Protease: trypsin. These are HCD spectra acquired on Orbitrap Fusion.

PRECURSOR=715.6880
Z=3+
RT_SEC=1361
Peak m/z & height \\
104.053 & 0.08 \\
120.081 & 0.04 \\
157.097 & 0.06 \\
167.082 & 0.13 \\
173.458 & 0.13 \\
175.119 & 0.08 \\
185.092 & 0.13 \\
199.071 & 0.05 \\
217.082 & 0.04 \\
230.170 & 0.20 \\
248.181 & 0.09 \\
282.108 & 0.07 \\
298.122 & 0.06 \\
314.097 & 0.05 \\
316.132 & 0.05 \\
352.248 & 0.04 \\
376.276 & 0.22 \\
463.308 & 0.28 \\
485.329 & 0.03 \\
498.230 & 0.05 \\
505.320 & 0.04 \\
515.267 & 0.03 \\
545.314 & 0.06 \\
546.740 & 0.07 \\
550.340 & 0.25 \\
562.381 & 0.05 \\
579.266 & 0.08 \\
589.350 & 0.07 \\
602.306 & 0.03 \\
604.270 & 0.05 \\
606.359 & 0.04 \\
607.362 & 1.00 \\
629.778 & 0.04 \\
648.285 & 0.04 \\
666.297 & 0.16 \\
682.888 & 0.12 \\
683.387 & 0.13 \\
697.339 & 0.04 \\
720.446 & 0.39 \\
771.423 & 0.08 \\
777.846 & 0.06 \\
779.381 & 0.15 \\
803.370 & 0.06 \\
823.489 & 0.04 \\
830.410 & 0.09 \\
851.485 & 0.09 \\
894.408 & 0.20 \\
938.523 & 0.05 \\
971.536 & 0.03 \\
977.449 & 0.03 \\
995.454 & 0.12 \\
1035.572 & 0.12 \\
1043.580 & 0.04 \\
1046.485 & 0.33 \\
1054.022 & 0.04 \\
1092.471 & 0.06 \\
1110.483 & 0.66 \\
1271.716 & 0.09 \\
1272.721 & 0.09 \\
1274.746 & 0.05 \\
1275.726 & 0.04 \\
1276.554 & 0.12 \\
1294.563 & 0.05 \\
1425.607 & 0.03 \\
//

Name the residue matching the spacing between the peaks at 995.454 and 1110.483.
That is a gap of 115.029, so it matches aspartate (D) (residue mass 115.027).

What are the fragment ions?
| m/z | ion |
|---|---|
| 376.28 | y1 |
| 463.31 | y2 |
| 550.34 | y3 |
| 607.36 | y4 |
| 720.45 | y5 |
| 851.49 | y6 |
| 938.52 | y7 |
| 1035.57 | y8 |
| 579.27 | b3 |
| 666.30 | b4 |
| 779.38 | b5 |
| 894.41 | b6 |
| 995.45 | b7 |
| 1110.48 | b8 |
| 1294.56 | b10 |
| 1425.61 | b11 |
| 589.35 | y4-H2O |
| 515.27 | b3-CH4SO |
| 648.29 | b4-H2O |
| 830.41 | b6-CH4SO |
| 977.45 | b7-H2O |
| 1046.49 | b8-CH4SO |
| 1092.47 | b8-H2O |
| 1276.55 | b10-H2O |
| 157.10 | int. PS-CO |
| 167.08 | int. PS-H2O |
| 185.09 | int. PS |
| 199.07 | int. DT-H2O |
| 217.08 | int. DT |
| 298.12 | int. PSM-H2O |
| 316.13 | int. PSM |
| 104.05 | immonium M |
| 230.17 | intact tag |

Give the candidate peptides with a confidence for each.
[TMT6plex]-M[Oxidation]SDSLDTDPSMLGSSK[TMT6plex] (confidence 99%)

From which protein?
Ras-related protein Rab-3B (RAB3B, P20337), residues 187 to 202.

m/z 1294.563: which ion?
At m/z 1294.563 the ion is b10, which denotes the first 10 residues (MSDSLDTDPS), charge 1+.

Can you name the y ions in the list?
y1, y2, y3, y4, y5, y6, y7 and y8.